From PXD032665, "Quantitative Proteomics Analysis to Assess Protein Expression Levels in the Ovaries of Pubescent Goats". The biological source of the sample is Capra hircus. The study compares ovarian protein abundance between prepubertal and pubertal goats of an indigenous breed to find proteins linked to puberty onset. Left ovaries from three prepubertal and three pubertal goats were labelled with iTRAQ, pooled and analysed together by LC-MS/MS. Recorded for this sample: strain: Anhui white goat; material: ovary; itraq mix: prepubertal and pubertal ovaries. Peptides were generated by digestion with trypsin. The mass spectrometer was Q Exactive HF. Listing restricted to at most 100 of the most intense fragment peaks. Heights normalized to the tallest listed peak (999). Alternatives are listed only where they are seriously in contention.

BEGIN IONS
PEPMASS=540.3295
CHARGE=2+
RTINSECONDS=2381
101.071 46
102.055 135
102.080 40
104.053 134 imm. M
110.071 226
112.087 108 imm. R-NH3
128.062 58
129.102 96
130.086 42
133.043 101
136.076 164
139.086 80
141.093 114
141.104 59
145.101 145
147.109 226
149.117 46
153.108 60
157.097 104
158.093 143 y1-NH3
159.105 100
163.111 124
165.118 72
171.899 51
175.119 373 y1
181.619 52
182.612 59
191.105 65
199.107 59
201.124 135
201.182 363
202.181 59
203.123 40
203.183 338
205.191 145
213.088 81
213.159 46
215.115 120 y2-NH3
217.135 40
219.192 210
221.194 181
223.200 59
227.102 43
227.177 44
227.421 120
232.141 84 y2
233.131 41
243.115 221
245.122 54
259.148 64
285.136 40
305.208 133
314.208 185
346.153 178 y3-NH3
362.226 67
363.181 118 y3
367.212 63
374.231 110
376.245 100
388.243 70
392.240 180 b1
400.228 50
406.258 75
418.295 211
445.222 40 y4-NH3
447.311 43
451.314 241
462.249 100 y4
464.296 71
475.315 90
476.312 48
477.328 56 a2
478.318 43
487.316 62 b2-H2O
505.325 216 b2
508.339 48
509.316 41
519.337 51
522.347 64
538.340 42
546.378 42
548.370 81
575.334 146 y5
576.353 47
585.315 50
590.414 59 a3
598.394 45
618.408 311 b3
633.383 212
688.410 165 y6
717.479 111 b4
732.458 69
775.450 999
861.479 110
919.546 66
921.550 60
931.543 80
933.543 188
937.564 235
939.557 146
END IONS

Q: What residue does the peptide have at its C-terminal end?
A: That is arginine (R).

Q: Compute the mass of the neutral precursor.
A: The expression (m/z − 1.00728) × 2 evaluates to 1078.644 Da.

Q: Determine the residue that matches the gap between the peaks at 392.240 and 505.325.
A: Measured gap 113.085 versus residue mass 113.084: a match to leucine or isoleucine (L/I).

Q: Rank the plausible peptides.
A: (itraq8)-SLLVMGR, secure

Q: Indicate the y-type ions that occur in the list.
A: y1, y2, y3, y4, y5 and y6.